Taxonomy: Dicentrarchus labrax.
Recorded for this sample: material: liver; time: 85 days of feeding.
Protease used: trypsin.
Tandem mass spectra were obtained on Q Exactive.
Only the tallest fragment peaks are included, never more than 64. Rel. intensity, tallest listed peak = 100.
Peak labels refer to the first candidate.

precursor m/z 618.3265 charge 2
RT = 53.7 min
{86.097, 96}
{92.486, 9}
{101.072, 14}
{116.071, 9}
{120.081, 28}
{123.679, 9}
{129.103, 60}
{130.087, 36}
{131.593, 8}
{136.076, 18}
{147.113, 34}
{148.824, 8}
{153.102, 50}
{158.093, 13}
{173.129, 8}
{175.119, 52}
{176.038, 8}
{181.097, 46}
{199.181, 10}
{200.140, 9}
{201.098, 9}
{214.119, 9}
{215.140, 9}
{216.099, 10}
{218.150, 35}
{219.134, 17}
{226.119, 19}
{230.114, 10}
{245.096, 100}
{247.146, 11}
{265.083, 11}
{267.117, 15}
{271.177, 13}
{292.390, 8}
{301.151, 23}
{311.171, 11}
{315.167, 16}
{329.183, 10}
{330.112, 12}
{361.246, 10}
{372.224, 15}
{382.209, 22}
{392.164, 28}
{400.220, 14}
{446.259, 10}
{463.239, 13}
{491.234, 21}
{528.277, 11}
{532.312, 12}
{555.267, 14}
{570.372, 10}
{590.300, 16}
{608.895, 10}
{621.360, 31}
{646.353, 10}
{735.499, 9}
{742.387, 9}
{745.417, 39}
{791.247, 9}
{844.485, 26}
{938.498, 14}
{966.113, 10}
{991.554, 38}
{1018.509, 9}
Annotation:
120.081	immonium F
129.103	y1-H2O
130.087	y1-NH3
147.113	y1
181.097	b2-CH4SO
200.140	y2-H2O
218.150	y2
245.096	b2
315.167	y6-NH3++
392.164	b3
463.239	a4
491.234	b4
532.312	y5
590.300	b5
646.353	y6
745.417	y7
844.485	y8
991.554	y9
1018.509	b9
Top candidate: PM[Oxidation]FVVNTNVAK
Estimated confidence: 99%
Other candidates: -
Precursor mass error: +0.4 ppm
Source protein: Macrophage migration inhibitory factor (mif, E1UJ68)
Protein positions: 2-12
Observed mass: 1234.638 Da